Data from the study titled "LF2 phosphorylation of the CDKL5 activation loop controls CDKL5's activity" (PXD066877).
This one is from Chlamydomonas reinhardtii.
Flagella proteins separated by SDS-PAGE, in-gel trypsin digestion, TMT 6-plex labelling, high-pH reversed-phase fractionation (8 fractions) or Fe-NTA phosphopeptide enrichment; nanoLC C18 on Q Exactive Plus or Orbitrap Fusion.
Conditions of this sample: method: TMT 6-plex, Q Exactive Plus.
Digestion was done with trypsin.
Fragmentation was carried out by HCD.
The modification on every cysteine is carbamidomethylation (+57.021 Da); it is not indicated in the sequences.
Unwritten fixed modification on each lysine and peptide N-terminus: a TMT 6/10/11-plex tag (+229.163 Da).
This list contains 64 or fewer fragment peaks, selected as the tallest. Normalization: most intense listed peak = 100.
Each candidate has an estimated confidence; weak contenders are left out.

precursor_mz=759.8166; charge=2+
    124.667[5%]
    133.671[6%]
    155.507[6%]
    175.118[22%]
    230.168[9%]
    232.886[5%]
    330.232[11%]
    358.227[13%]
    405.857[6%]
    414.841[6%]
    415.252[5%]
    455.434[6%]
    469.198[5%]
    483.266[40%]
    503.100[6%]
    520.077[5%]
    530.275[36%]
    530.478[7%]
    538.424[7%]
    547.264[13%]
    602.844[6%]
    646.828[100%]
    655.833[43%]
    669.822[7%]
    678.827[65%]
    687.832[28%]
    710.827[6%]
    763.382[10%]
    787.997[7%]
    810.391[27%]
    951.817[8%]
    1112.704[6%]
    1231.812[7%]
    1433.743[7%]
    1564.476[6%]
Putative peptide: QGDGM(+15.99)AS(+79.97)PM(+15.99)QR (confidence 99%)
PTMs: oxidation on M5, phosphorylation on S7 and oxidation on M9
Elemental formula: C53[13C]4H97N17[15N]O24PS2
Monoisotopic mass: 1517.6207 Da
Mass error: -1.3 ppm
Matched intensity: 28%
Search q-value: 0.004
Taxon: Chlamydomonas reinhardtii
Neutral mass: 1517.619 Da
Order taken from the database: G4-S7, P8-Q10
Labelled peaks: y1 175.118, tag ion 230.168, a1 330.232, b1 358.227, b2 415.252, y4-CH4SO 483.266, b3 530.275, y4 547.264, prec-H3PO4 2+ 710.827